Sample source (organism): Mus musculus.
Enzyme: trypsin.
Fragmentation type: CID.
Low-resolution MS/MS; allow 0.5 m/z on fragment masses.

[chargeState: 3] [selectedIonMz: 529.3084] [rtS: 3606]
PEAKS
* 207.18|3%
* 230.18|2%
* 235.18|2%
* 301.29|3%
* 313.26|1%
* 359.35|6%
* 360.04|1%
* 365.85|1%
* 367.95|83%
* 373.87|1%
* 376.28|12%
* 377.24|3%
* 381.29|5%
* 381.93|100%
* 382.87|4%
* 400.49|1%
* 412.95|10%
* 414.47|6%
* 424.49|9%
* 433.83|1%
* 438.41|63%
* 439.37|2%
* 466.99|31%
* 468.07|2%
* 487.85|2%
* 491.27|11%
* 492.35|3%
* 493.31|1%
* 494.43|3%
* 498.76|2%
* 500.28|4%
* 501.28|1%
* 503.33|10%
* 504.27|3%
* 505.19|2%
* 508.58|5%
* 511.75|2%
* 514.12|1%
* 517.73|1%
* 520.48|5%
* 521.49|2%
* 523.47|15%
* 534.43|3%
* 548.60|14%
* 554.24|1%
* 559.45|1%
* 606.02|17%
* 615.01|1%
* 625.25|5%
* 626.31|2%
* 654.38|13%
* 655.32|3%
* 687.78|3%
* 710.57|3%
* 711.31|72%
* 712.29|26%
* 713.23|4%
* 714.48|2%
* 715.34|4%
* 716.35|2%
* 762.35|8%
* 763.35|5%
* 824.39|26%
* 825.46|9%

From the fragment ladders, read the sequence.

A precursor at m/z 529.3084 with charge 3+ means a neutral mass of 1584.903 Da.

y ions read from the C-terminal end; the starting point is water plus a proton (19.018):
y1 376.28: +357.26 = K(+229.16)
y2 491.27: +114.99 = D
y3 654.38: +163.11 = Y
y4 711.31: +56.93 = G
y5 824.39: +113.08 = L/I
Remaining mass between the last y ion and MH+: 761.52 = residues left unassigned

Beginning at a proton (1.007), read the b ions from the N-terminus:
b1 301.29: +300.28 = A with the terminal +229.16
b? 625.25: +323.96 = residues left unassigned
b? 762.35: +137.10 = H

Together the steps give [TMT6plex]-A[323.96 Da]HLGYDK[TMT6plex], with each open stretch written as its mass. Mass does not tell L from I, so L stands for either.

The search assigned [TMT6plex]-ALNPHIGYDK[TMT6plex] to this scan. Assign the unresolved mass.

323.96: LNP, 324.180 by calculation
Total: 1584.903 Da calculated, 1584.903 Da from the precursor.

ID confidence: very strong
Labelled peaks:
381.93  b5(2+)
711.31  y4
438.41  b6(2+)
466.99  b7(2+)
712.29  y4 M+1
824.39  y5
606.02  b9(2+)
523.47  precursor-H2O(3+)
548.60  b8(2+)
654.38  y3
376.28  y1
491.27  y2
412.95  y5(2+)
825.46  y5 M+1
762.35  b5
625.25  b4
763.35  b5 M+1
500.28  a3
492.35  y2 M+1
377.24  y1 M+1
655.32  y3 M+1
301.29  b1
626.31  b4 M+1